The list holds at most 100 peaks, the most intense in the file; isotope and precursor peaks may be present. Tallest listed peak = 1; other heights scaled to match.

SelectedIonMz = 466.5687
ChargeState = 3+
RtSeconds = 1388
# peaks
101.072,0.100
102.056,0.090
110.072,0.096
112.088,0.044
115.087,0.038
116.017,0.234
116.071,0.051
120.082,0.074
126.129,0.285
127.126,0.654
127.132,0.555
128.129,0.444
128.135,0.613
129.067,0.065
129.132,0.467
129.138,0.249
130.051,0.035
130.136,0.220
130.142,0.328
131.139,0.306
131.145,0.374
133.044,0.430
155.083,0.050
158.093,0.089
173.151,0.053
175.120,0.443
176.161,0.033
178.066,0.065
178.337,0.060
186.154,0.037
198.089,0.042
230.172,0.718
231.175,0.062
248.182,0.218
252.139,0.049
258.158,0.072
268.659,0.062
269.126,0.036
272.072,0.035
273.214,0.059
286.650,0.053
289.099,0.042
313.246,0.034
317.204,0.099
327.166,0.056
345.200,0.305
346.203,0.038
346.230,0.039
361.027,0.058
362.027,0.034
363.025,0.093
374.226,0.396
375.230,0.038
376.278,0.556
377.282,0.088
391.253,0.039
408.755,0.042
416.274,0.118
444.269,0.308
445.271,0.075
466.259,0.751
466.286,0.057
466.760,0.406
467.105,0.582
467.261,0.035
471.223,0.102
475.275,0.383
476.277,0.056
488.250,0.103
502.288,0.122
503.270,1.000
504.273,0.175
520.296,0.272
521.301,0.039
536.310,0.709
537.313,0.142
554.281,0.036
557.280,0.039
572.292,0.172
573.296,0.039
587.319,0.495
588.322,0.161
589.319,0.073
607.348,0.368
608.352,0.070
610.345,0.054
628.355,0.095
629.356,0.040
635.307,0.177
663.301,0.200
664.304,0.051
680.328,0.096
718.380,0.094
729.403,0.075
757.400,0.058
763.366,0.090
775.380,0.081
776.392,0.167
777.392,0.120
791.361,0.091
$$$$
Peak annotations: y1 +K[TMT6plex] = 376.278 | y2 +C[Carbamidomethyl] = 536.310 | y2^2 = 268.659 | y3 +A = 607.348 | b1 +[TMT6plex]-S = 317.204 | b2 +G = 374.226 | b3 +E = 503.270 | b4 +C[Carbamidomethyl] = 663.301 | b5 +Q = 791.361 | y4-17 = 718.380 | a2 = 346.230 | a3 = 475.275 | a4 = 635.307 | a5 = 763.366 | imm Q = 101.072 | imm E = 102.056 | imm C(cam) = 133.044 | intact tag = 230.172 | tag reporter = 126.129 | tag reporter = 127.126 | tag reporter = 127.132 | tag reporter = 128.129 | tag reporter = 128.135 | tag reporter = 129.132 | tag reporter = 129.138 | tag reporter = 130.136 | tag reporter = 130.142 | tag reporter = 131.139 | tag reporter = 131.145 | intact tag M+1 = 231.175 | b2 M+1 = 375.230 | y1 M+1 = 377.282 | a3 M+1 = 476.277 | b3 M+1 = 504.273 | y2 M+1 = 537.313 | y3 M+1 = 608.352 | b4 M+1 = 664.304
Putative peptide: [TMT6plex]-SGEC[Carbamidomethyl]QAC[Carbamidomethyl]K[TMT6plex]
Confidence: 0.99
PTMs: a TMT 6/10/11-plex tag on the N-terminus, carbamidomethylation on C4, carbamidomethylation on C7 and a TMT 6/10/11-plex tag on K8
Calculated mass: 1396.6845 Da
Mass error: -0.1 ppm
Intensity explained: 59%
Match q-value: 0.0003
Taxon: Homo sapiens
Observed mass: 1396.684 Da

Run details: Species in the dataset: Homo sapiens and Rattus norvegicus. Protein cleavage by trypsin. Fragment spectra were generated by HCD and measured on Orbitrap Fusion Lumos.